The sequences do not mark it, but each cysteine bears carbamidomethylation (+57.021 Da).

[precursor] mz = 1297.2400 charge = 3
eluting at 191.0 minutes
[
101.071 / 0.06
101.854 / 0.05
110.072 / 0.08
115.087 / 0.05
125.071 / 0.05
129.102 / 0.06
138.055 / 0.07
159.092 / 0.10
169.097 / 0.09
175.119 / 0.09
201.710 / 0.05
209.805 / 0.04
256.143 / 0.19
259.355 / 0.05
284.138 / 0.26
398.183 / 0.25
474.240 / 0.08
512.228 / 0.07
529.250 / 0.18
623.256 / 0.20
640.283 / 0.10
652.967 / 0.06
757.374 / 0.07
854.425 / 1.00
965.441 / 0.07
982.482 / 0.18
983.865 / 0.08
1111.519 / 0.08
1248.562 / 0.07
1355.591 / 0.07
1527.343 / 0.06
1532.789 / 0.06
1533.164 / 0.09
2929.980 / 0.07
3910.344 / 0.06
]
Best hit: DAPWNNQPDAAWNSQFEGPWNSQHEQPPWGGGQR at M+1
Probability: 40%
Other contenders: DAPWNNQPDAAWN[Deamidated]SQFEGPWNSQHEQPPWGGGQR - 5%; DAPWNNQPDAAWNSQFEGPWN[Deamidated]SQHEQPPWGGGQR - 5%
Measured neutral mass: 3888.698 Da (M+1 peak)
Peak assignments, assuming the first: {"854.43": "y_8", "284.14": "internal PW", "398.18": "internal PWN", "256.14": "internal PW-CO", "982.48": "y_9", "159.09": "W immonium", "640.28": "internal PWNNQ", "175.12": "y_1", "169.10": "internal AP", "1111.52": "y_10", "474.24": "y_5", "110.07": "H immonium", "757.37": "y_7", "101.07": "Q immonium"}

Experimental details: The sample is from Homo sapiens. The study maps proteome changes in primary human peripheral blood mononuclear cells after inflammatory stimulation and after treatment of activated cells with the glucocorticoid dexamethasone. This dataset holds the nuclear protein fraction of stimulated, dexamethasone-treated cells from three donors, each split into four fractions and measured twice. Protease used: trypsin. The spectra were recorded with HCD fragmentation.